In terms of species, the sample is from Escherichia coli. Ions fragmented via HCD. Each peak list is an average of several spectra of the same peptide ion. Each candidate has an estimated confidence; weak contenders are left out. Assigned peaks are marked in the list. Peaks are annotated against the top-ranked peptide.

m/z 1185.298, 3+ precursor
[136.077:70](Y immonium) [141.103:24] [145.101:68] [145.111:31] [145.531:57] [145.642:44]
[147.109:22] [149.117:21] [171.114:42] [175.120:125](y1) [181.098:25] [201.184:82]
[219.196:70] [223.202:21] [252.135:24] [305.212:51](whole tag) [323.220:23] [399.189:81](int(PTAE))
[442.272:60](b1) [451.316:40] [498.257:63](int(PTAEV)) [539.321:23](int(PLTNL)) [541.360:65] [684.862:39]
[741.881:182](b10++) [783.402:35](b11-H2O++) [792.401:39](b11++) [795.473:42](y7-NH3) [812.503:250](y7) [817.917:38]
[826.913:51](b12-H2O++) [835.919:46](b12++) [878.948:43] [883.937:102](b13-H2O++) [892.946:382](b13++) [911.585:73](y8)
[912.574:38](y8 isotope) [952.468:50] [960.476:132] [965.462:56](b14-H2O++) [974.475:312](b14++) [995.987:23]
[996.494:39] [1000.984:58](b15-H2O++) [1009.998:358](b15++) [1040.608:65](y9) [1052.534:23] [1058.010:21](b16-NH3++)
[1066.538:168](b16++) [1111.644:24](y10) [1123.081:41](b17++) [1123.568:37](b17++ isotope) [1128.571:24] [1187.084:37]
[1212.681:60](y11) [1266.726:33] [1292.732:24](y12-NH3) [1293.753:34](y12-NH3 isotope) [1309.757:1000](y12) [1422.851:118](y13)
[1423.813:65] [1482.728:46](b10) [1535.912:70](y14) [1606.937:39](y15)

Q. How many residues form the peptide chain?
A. Length: 29 residues.

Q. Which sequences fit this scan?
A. {"(itraq8)-HTRPLEEEADTSNYALIPTAEVPLTNLVR": "99%"}

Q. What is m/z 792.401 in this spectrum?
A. m/z 792.401, ion b11++, the first 11 residues (HTRPLEEEADT), charge 2+.

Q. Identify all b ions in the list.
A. b1, b10, b11, b12, b13, b14, b15, b16 and b17.